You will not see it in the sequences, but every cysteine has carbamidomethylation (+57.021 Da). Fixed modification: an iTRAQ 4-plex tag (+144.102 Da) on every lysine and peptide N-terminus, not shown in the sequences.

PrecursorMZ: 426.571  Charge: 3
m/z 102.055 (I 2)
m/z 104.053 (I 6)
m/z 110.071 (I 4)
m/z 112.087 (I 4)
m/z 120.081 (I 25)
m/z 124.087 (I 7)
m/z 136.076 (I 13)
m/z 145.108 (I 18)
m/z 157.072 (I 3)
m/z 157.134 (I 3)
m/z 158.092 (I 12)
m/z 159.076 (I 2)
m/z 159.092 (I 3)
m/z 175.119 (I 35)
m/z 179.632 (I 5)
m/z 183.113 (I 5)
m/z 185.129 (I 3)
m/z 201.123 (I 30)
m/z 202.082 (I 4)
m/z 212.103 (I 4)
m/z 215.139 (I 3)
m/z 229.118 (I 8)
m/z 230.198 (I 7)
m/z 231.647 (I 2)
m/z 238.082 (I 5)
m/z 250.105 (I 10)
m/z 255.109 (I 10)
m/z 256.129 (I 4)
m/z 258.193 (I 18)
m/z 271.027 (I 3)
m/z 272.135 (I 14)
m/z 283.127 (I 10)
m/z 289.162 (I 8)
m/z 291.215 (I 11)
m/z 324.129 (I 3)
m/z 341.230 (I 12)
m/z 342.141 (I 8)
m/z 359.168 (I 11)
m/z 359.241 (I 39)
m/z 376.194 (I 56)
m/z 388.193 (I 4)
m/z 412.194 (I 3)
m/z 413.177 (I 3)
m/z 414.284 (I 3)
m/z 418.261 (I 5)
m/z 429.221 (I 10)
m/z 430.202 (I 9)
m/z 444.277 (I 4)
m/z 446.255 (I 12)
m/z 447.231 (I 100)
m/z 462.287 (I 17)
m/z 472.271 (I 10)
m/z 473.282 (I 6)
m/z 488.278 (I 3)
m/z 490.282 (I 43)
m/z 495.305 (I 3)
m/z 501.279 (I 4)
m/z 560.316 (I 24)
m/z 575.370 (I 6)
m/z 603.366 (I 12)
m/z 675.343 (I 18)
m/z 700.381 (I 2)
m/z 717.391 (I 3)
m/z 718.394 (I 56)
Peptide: LTMLDIASNR
Match probability: 99%
PTMs: only the fixed ones
Theoretical neutral mass: 1276.6931 Da
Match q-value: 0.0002
Species: Mus musculus
Measured neutral mass: 1276.691 Da
Identified fragments:
m/z 102.055 (I 2) (?)
m/z 104.053 (I 6) (imm. M)
m/z 110.071 (I 4) (?)
m/z 112.087 (I 4) (imm. R-17)
m/z 120.081 (I 25) (?)
m/z 124.087 (I 7) (?)
m/z 136.076 (I 13) (?)
m/z 145.108 (I 18) (tag ion)
m/z 157.072 (I 3) (?)
m/z 157.134 (I 3) (int. IA-28)
m/z 158.092 (I 12) (y1-17)
m/z 159.076 (I 2) (int. AS)
m/z 159.092 (I 3) (?)
m/z 175.119 (I 35) (y1)
m/z 179.632 (I 5) (?)
m/z 183.113 (I 5) (?)
m/z 185.129 (I 3) (int. IA)
m/z 201.123 (I 30) (int. LD-28)
m/z 202.082 (I 4) (int. SN)
m/z 212.103 (I 4) (?)
m/z 215.139 (I 3) (?)
m/z 229.118 (I 8) (int. LD)
m/z 230.198 (I 7) (a1)
m/z 231.647 (I 2) (?)
m/z 238.082 (I 5) (?)
m/z 250.105 (I 10) (?)
m/z 255.109 (I 10) (?)
m/z 256.129 (I 4) (?)
m/z 258.193 (I 18) (b1)
m/z 271.027 (I 3) (?)
m/z 272.135 (I 14) (y2-17)
m/z 283.127 (I 10) (?)
m/z 289.162 (I 8) (y2)
m/z 291.215 (I 11) (?)
m/z 324.129 (I 3) (?)
m/z 341.230 (I 12) (b2-18)
m/z 342.141 (I 8) (?)
m/z 359.168 (I 11) (y3-17)
m/z 359.241 (I 39) (b2)
m/z 376.194 (I 56) (y3)
m/z 388.193 (I 4) (?)
m/z 412.194 (I 3) (?)
m/z 413.177 (I 3) (?)
m/z 414.284 (I 3) (?)
m/z 418.261 (I 5) (?)
m/z 429.221 (I 10) (y4-18)
m/z 430.202 (I 9) (y4-17)
m/z 444.277 (I 4) (?)
m/z 446.255 (I 12) (?)
m/z 447.231 (I 100) (y4)
m/z 462.287 (I 17) (a3)
m/z 472.271 (I 10) (b3-18)
m/z 473.282 (I 6) (?)
m/z 488.278 (I 3) (?)
m/z 490.282 (I 43) (b3)
m/z 495.305 (I 3) (?)
m/z 501.279 (I 4) (?)
m/z 560.316 (I 24) (y5)
m/z 575.370 (I 6) (a4)
m/z 603.366 (I 12) (b4)
m/z 675.343 (I 18) (y6)
m/z 700.381 (I 2) (b5-18)
m/z 717.391 (I 3) (?)
m/z 718.394 (I 56) (b5)

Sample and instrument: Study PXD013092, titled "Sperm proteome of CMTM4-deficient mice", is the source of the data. Source organism: Mus musculus. Sample details: material: sperm; itraq mix: Cmtm4 knockout and wild type. The protease here was trypsin. MS/MS acquired on Q Exactive.